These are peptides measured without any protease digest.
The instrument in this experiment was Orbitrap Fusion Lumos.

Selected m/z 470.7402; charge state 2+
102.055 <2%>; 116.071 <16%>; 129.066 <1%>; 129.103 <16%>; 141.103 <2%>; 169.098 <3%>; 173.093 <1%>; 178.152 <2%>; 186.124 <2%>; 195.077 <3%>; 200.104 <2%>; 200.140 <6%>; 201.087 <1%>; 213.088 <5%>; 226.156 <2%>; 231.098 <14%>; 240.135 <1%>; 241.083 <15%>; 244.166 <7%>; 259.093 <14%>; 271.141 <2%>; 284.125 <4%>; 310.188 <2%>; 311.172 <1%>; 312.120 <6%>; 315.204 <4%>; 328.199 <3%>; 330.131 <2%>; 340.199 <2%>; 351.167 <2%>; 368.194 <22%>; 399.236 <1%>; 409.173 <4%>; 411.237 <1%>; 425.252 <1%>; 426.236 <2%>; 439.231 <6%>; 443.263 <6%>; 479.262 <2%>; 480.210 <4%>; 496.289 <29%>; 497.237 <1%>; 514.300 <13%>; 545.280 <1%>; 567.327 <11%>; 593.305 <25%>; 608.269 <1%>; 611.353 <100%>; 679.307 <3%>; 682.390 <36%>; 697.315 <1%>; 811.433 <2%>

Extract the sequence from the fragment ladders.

Given a precursor m/z of 470.7402 and a charge of 2+, the neutral mass equals 939.466 Da.

Here is the y series, read from the C-terminus and starting from water plus a proton (19.018):
y1 116.071: +97.053 = P
y2 244.166: +128.095 = K
y3 315.204: +71.038 = A
y4 443.263: +128.059 = Q
y5 514.300: +71.037 = A
y6 611.353: +97.053 = P
y7 682.390: +71.037 = A
y8 811.433: +129.043 = E
How far from the last y ion to MH+? 129.04 = E

Beginning at a proton (1.007), read the b ions from the N-terminus:
b2 259.093: +258.086 = perhaps E + E
b3 330.131: +71.038 = A
b? 697.315: +367.184 = a gap, left open
MH+ - H2O - last b ion: 225.15 = tentatively K + P, order unknown

Matched peptide: EEAPAQAKP. Calculated mass: 939.466 Da.

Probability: 0.99
Fragment ions:
mz,ion
611.353,y6
682.390,y7
496.289,PAQAK internal
368.194,APAQ internal
116.071,y1
241.083,b2-H2O
259.093,b2
231.098,a2
514.300,y5
244.166,y2
443.263,y4
312.120,b3-H2O
200.140,AK internal
480.210,b5-H2O
315.204,y3
409.173,b4-H2O
328.199,QAK internal
679.307,b7-H2O
169.098,AP internal
200.104,AQ internal
141.103,AP-CO internal
102.055,a1
330.131,b3
226.156,y2-H2O
271.141,AQA internal
811.433,y8
426.236,y4-NH3
399.236,AQAK internal
425.252,y4-H2O
201.087,EA internal
697.315,b7
173.093,EA-CO internal
240.135,APA internal
608.269,b6-H2O